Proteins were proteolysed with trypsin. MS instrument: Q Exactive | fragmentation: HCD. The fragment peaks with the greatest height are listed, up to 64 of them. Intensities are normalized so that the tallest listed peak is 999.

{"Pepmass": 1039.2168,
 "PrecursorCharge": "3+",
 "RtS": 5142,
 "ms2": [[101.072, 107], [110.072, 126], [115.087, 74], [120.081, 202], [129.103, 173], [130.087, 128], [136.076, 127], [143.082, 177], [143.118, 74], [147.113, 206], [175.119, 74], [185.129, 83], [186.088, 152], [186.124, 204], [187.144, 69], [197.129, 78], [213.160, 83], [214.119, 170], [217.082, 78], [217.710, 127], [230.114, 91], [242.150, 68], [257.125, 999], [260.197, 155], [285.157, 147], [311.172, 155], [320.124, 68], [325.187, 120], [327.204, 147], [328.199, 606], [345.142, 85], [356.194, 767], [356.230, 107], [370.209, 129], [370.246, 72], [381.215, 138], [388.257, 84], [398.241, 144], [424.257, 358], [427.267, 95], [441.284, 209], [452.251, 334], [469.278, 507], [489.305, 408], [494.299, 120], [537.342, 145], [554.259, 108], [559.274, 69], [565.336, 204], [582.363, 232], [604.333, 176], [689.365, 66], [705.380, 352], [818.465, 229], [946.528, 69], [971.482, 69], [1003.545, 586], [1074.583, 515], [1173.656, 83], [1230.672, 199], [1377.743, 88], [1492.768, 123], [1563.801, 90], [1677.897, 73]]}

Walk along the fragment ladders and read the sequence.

The precursor m/z of 1039.2168 at charge 3+ translates to a neutral mass of 3114.629 Da.

In the y series, reading runs from the C-terminus and begins at water plus a proton (19.018):
y1 147.113: +128.095 = K
y2 260.197: +113.084 = L/I
y3 388.257: +128.060 = Q
y4 489.305: +101.048 = T
y5 604.333: +115.028 = D
y6 705.380: +101.047 = T
y7 818.465: +113.085 = L/I
y8 946.528: +128.063 = Q
y9 1003.545: +57.017 = G
y10 1074.583: +71.038 = A
y11 1173.656: +99.073 = V
y12 1230.672: +57.016 = G
y13 1377.743: +147.071 = F
y14 1492.768: +115.025 = D
y15 1563.801: +71.033 = A
The whole peptide (MH+) lies 1551.83 above the last y ion, matching a gap (residues unknown)

b ions, from the N-terminus, starting at a proton (1.007):
b2 143.082: +142.075 = a mass that would fit A + A
b3 257.125: +114.043 = N
b4 356.194: +99.069 = V
b5 469.278: +113.084 = L/I
b6 582.363: +113.085 = L/I

Between the cleavages of b 582.363 and y 1563.801, by the precursor mass: 970.48 = a gap (residues unknown)

What the steps support is (142.075 Da)NVLL(970.48 Da)ADFGVAGQLTDTQLK; they leave the rest open. Read L as L or I.

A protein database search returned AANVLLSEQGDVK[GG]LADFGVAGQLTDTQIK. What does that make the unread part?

- AA: calculated 142.074, observed 142.075
- SEQGDVK[GG]L: calculated 970.472, observed 970.48
Calculated mass 3114.620 Da; observed 3114.629 Da.

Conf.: 0.99
Peak assignments: y1 at 147.113, y2 at 260.197, y3 at 388.257, y4 at 489.305, y5 at 604.333, y6 at 705.380, y7 at 818.465, y8 at 946.528, y9 at 1003.545, y10 at 1074.583, y11 at 1173.656, y12 at 1230.672, y13 at 1377.743, y14 at 1492.768, y15 at 1563.801, b2 at 143.082, b3 at 257.125, b4 at 356.194, b5 at 469.278, b6 at 582.363, y1-H2O at 129.103, y1-NH3 at 130.087, y3-H2O at 370.246, b5-NH3 at 452.251, b6-NH3 at 565.336, a2 at 115.087, a4 at 328.199, a5 at 441.284, int(LA) at 185.129, int(AN) at 186.088, int(NV-CO) at 186.124, int(VL) at 213.160, int(NV) at 214.119, int(SE) at 217.082, int(TQ) at 230.114, int(QL) at 242.150, int(ANV) at 285.157, int(DFG) at 320.124, int(NVL) at 327.204, int(SEQ) at 345.142, int(K[GG]L) at 356.230, int(AGQL) at 370.209, int(ANVL) at 398.241, int(K[GG]LA) at 427.267, imm Q at 101.072, imm F at 120.081